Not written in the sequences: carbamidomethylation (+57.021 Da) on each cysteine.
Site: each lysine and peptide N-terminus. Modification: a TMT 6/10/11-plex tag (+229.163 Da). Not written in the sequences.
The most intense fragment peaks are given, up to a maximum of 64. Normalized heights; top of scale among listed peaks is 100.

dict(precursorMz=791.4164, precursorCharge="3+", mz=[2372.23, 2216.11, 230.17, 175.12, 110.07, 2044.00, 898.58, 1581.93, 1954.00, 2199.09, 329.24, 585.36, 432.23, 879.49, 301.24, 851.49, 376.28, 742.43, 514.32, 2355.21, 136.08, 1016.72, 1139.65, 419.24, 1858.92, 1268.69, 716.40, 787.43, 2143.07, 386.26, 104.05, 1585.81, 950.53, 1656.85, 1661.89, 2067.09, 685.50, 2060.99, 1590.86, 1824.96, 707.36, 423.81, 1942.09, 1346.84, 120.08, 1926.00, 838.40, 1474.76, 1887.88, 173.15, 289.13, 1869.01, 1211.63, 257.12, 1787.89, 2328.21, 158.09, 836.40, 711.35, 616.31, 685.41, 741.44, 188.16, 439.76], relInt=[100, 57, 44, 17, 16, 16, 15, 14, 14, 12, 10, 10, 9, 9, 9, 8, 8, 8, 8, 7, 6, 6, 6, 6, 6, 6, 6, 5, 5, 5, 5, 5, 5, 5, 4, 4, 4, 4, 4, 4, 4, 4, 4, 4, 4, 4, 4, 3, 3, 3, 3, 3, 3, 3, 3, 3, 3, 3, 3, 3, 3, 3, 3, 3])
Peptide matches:
1. VGQAMASTEEKAYEIMR: 99%
Modifications: only the fixed ones
Chemical formula: C96[13C]8H172N24[15N]2O32S2
Monoisotopic mass: 2371.2281 Da
Mass error: -0.3 ppm
Matched intensity: 57%
Backbone bonds with an ion: 14 of 16
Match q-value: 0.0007
Source protein: Dolichyl-diphosphooligosaccharide--protein glycosyltransferase subunit STT3A (STT3A, P46977)
Location: 555-571
Protein's organism: Homo sapiens
Precursor neutral mass: 2371.227 Da
Peak labels:
2372.23  precursor
230.17  whole tag
175.12  y(1)
2044.00  y(16)
1954.00  b(14)
329.24  b(1)
585.36  b(4)
301.24  a(1)
514.32  b(3)
136.08  Y immonium
1139.65  y(7)
419.24  y(3)
1858.92  y(14)
1268.69  y(8)
716.40  b(5)
787.43  b(6)
386.26  b(2)
104.05  M immonium
1585.81  y(11)
1656.85  y(12)
1661.89  b(12)
2067.09  b(15)
1590.86  b(11)
1824.96  b(13)
1926.00  a(14)
289.13  y(2)-NH3
257.12  internal GQA
1787.89  y(13)
158.09  y(1)-NH3
711.35  y(5)

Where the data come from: The sample was sourced from Homo sapiens. Sample details: material: esophageal biopsy; multiplexed: Barrett's esophagus, paired adjacent normal and non-Barrett's control biopsies. Protein cleavage by trypsin. Instrument: Q Exactive HF-X. Fragment peaks have been charge-reduced to 1+ wherever their charge could be determined.